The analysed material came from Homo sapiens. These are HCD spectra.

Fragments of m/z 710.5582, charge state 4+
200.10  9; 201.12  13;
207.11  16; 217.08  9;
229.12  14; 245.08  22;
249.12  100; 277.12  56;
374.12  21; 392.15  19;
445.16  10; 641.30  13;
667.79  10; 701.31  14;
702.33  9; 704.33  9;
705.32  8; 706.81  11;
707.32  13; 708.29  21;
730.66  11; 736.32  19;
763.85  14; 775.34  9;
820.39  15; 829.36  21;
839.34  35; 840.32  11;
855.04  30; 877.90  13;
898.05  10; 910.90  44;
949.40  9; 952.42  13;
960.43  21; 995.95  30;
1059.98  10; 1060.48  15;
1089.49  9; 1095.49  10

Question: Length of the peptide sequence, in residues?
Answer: 24 residues.

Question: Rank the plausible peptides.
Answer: FEDEEAQAVYWHSSAHIMGEAM[Oxidation]ER 98%

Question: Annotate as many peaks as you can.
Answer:
708.29 → y6
839.34 → y7
952.42 → y8
1089.49 → y9
667.79 → y12++
736.32 → y13++
829.36 → y14++
910.90 → y15++
960.43 → y16++
995.95 → y17++
1059.98 → y18++
1095.49 → y19++
730.66 → y19+++
855.04 → y22+++
898.05 → y23+++
277.12 → b2
392.15 → b3
775.34 → y7-CH4SO
249.12 → a2
200.10 → internal AQ
217.08 → internal ED-CO
245.08 → internal ED
374.12 → internal EDE
445.16 → internal DEEA
1060.48 → y18++ isotope

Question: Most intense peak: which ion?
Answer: Ion: a2. m/z: 249.12. Corresponds to the first 2 residues (FE), charge 1+, minus CO.

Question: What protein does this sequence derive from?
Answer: Threonine--tRNA ligase 1, cytoplasmic (TARS1, P26639), residues 144 to 167.